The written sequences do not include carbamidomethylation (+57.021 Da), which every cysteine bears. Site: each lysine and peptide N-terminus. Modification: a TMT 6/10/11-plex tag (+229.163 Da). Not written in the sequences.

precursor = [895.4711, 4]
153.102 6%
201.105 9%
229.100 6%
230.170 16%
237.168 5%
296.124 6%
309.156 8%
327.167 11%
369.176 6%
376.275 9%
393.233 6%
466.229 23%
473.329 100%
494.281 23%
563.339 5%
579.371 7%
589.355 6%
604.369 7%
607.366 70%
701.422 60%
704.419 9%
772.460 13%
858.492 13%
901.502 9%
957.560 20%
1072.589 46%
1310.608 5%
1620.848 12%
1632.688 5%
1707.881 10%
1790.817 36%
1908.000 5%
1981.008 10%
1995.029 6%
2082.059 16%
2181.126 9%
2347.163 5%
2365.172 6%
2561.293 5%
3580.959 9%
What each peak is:
- 473.329: y_2
- 607.366: b_3
- 701.422: y_4
- 1072.589: b_8
- 466.229: internal PPGVD
- 494.281: b_2
- 957.560: b_7
- 230.170: cleaved tag
- 2082.059: y_18
- 772.460: y_5
- 858.492: b_6
- 1620.848: y_13
- 327.167: internal PTQ
- 1707.881: y_14
- 376.275: y_1
- 201.105: internal PM-CO
- 901.502: y_6
- 704.419: b_4
- 2181.126: y_19
- 309.156: internal PTQ-H2O
- 579.371: a_3
- 604.369: y_3
- 229.100: internal PM
- 393.233: b_1
- 2365.172: b_21
- 1995.029: y_17
- 589.355: b_3-H2O
- 369.176: internal PGVD
- 2347.163: b_21-H2O
- 2561.293: b_23-H2O
- 1908.000: y_16
- 237.168: y_2++
Suggested sequence: YTLPPGVDPTQVSSSLSPEGTLTVEAPMPK with a sodium ion in place of a proton (+21.982 Da); the site is not settled (90%)
Taxon: Homo sapiens

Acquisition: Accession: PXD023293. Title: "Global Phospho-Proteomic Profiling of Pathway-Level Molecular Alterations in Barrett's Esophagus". Biological source: Homo sapiens. Sample details: material: esophageal biopsy; multiplexed: Barrett's esophagus, paired adjacent normal and non-Barrett's control biopsies. Digestion of the proteins employed trypsin. MS/MS acquired on Q Exactive HF-X. Charge deconvolution was applied to those fragments whose charge was readable.